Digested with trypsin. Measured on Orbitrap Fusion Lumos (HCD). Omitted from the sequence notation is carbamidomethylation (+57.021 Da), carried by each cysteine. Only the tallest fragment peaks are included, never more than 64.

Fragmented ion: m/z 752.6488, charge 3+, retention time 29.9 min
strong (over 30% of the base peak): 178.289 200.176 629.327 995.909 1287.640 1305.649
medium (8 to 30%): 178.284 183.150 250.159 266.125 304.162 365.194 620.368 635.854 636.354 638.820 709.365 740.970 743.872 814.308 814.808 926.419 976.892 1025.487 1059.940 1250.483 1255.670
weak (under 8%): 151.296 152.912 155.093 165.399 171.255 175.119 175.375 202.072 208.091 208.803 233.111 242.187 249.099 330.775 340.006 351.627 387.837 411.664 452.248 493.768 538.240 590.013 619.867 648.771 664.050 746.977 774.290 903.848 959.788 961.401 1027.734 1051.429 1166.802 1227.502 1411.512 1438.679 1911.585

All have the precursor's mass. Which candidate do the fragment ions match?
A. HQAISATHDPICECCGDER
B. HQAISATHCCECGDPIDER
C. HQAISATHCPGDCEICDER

It is B, HQAISATHCCECGDPIDER. b and y ions with a match: 9 for A, 13 for B and 10 for C.

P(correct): 99%
Peak identities: y5 629.327, y17^2 995.909, y2 304.162, b2 266.125, b14^2 isotope 814.808, b14^2 814.308, y18^2 1059.940, b17^2 976.892, y10 1250.483, b7 709.365, parent-NH3^3 746.977, y18-NH3^2 1051.429, y1 175.119, y12^2 774.290, b2-NH3 249.099, y15^2 903.848, y8 961.401